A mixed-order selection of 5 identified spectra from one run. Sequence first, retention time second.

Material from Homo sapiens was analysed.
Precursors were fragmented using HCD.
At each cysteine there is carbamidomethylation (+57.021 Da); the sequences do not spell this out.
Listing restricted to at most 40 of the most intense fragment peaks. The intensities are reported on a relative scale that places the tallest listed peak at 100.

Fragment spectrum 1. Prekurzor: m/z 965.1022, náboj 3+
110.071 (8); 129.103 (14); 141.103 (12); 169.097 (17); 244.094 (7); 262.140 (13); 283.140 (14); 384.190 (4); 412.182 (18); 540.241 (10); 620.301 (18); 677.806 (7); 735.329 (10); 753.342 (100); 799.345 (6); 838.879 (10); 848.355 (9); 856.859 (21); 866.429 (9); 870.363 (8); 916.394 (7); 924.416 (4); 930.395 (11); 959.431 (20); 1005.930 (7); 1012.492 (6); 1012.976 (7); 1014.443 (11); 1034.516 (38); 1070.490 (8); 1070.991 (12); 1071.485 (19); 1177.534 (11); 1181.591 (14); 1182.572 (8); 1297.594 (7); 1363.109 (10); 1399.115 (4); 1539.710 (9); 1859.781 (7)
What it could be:
1) PANEQSQDFSIHNEDFPALPGSSYKD (prob. 99%)
Fragment matches:
753.34,y7
1034.52,y10
856.86,b15(2+)
959.43,parent-NH3(3+)
1071.49,b19(2+) M+1
412.18,b4
620.30,internal PGSSYK
169.10,b2
1181.59,y11
283.14,b3
262.14,y2
1070.99,b19(2+)
141.10,a2
930.40,b16(2+)
1177.53,y21(2+)
1014.44,b18(2+)
540.24,b5
838.88,y15(2+)
735.33,y7-H2O
1363.11,y24(2+)
1539.71,y14
848.36,b15-NH3(2+)
866.43,y8
110.07,H immonium
870.36,b8
677.81,b12(2+)
244.09,internal NE
1005.93,b18-NH3(2+)
1859.78,b16
799.35,b14(2+)
384.19,a4
RT: 48.5 min

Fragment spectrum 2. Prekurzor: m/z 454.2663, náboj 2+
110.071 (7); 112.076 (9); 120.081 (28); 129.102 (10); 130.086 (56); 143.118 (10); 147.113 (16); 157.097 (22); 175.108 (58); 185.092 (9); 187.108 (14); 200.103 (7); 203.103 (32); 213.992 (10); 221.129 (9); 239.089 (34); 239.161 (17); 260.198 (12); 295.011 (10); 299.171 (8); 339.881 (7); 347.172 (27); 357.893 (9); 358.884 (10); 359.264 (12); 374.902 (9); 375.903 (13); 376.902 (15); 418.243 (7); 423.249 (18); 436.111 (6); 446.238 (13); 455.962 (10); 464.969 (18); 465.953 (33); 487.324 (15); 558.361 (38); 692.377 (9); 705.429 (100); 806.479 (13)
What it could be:
1) TTFAQVLK (prob. 99%)
Fragment matches:
705.43,y6
175.11,a2
130.09,y1-NH3
558.36,y5
203.10,b2
120.08,F immonium
347.17,internal FAQ
147.11,y1
487.32,y4
806.48,y7
446.24,internal FAQV
359.26,y3
260.20,y2
129.10,y1-H2O
185.09,b2-H2O
299.17,internal AQV
200.10,internal AQ
RT: 41.3 min

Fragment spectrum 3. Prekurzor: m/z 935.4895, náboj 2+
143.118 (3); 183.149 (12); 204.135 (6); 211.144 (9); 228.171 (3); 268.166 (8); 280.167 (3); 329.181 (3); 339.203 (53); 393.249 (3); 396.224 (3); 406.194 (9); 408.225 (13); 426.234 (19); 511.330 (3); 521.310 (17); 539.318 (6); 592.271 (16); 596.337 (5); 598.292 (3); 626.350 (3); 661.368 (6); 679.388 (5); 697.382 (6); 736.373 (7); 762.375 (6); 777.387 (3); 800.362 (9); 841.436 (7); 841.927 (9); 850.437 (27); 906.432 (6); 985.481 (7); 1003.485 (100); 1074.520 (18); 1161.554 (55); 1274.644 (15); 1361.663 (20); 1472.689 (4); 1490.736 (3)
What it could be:
1) GIPLQSISAPGSGIWSDGK (prob. 99%)
Fragment matches:
1003.49,y10
1161.55,y12
339.20,internal PLQ
850.44,y17(2+)
1361.66,y14
426.23,internal PLQS
1074.52,y11
592.27,y5
1274.64,y13
183.15,internal IP-CO
841.93,y17-NH3(2+)
406.19,y4
211.14,internal IP
268.17,b3
841.44,y17-H2O(2+)
985.48,y10-H2O
204.14,y2
762.38,y7
539.32,internal PLQSI
906.43,y9
596.34,b6
1472.69,y15-NH3
626.35,internal PLQSIS
329.18,internal LQS
143.12,a2
RT: 52.5 min

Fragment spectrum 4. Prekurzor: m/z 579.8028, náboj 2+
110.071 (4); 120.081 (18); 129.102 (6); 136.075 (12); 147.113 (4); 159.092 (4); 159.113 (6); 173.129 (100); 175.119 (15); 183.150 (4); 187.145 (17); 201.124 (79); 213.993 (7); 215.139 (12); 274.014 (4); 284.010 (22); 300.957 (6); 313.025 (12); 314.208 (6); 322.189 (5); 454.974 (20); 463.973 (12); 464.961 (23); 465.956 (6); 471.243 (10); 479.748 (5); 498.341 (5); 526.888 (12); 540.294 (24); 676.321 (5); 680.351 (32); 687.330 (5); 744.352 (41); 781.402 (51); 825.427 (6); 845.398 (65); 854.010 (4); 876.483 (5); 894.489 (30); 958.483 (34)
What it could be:
1) SLLTGM[+15.9949]AFFR (prob. 99%)
Fragment matches:
173.13,a2
201.12,b2
845.40,y7
781.40,y7-CH4SO
744.35,y6
958.48,y8
680.35,y6-CH4SO
894.49,y8-CH4SO
540.29,y4
120.08,F immonium
187.15,internal LT-CO
175.12,y1
215.14,internal LT
314.21,b3
322.19,y2
687.33,y5
479.75,y8(2+)
RT: 52.0 min

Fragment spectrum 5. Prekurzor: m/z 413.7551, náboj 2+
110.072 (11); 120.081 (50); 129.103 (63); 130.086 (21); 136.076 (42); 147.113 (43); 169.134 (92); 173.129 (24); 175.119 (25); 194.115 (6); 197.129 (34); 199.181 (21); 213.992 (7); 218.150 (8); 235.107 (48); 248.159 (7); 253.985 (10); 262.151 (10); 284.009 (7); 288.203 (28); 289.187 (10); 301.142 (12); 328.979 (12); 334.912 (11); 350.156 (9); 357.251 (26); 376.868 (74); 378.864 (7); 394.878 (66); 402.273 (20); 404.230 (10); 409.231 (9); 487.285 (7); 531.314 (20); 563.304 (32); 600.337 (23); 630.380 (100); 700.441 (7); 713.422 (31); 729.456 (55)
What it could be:
1) PVVELAAK (prob. 99%)
Fragment matches:
630.38,y6
169.13,a2
129.10,y1-H2O
729.46,y7
147.11,y1
197.13,b2
130.09,y1-NH3
402.27,y4
531.31,y5
289.19,y3
218.15,y2
RT: 33.9 min